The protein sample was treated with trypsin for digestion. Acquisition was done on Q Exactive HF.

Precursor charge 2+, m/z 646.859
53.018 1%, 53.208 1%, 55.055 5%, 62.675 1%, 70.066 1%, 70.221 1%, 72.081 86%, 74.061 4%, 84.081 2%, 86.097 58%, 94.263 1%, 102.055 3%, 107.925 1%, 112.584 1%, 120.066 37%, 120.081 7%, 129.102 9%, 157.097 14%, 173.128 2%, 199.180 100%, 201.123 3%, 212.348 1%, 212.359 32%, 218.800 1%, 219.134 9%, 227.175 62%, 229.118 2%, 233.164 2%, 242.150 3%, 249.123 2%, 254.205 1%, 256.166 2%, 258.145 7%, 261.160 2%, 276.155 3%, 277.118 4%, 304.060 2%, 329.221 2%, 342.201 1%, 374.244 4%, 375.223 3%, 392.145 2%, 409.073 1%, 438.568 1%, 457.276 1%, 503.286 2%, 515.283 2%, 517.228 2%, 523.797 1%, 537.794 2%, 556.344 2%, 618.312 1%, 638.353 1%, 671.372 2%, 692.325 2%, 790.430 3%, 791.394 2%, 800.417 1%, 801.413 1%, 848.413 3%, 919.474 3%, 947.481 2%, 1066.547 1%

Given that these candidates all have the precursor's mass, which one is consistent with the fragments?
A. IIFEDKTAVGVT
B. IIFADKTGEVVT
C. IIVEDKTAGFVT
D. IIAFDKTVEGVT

The answer is A. How many b and y ions does each candidate match? 12 for A, 7 for B, 5 for C and 6 for D.

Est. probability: 99%
Fragment annotation: V immonium 72.081, T immonium 74.061, K-NH3 immonium 84.081, L/I immonium 86.097, y1-H2O 102.055, y1 120.066, F immonium 120.081, internal-VG-CO 129.102, internal-VG 157.097, a2 199.180, y2-H2O 201.123, y2 219.134, b2 227.175, internal-IF-CO 233.164, internal-FE-CO 249.123, internal-VGV 256.166, y3-H2O 258.145, internal-IF 261.160, y3 276.155, internal-FE 277.118, b3 374.244, y4 375.223, internal-FED 392.145, b4 503.286, b10++ 537.794, b5 618.312, y8 790.430, y9 919.474, y10 1066.547